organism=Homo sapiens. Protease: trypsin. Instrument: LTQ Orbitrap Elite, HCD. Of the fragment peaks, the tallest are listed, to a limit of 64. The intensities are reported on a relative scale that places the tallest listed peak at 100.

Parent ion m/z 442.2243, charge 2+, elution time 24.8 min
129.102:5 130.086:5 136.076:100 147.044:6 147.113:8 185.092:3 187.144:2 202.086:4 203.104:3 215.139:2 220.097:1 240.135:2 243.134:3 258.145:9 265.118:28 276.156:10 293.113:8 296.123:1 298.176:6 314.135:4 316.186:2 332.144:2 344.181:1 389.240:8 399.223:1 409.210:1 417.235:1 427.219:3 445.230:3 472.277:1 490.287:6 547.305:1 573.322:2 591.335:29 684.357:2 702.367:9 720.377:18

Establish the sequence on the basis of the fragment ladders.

Neutral mass 882.434 Da (precursor m/z 442.2243, 2+).

y-ion ladder, read starting at the C-terminus, from H2O plus a proton (19.018):
y1 147.113: +128.095 = K
y2 276.156: +129.043 = E
y3 389.240: +113.084 = L/I
y4 490.287: +101.047 = T
y5 591.335: +101.048 = T
y6 720.377: +129.042 = E
From the final y ion to the whole peptide (MH+): 163.06 = Y

The match is YETTLEK (calculated mass 882.433 Da). The masses do not tell L from I, so that choice is not read from the ladders.

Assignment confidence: confident
Peaks accounted for: 147.11: y1, 276.16: y2, 389.24: y3, 490.29: y4, 591.34: y5, 720.38: y6, 293.11: b2, 129.10: y1-H2O, 130.09: y1-NH3, 258.15: y2-H2O, 472.28: y4-H2O, 573.32: y5-H2O, 702.37: y6-H2O, 265.12: a2, 185.09: int(TT-H2O), 187.14: int(TL-CO), 203.10: int(TT), 215.14: int(TL), 243.13: int(LE), 298.18: int(TTL-H2O), 314.14: int(ETT-H2O), 316.19: int(TTL), 332.14: int(ETT), 344.18: int(TLE), 445.23: int(ETTL), 136.08: immonium Y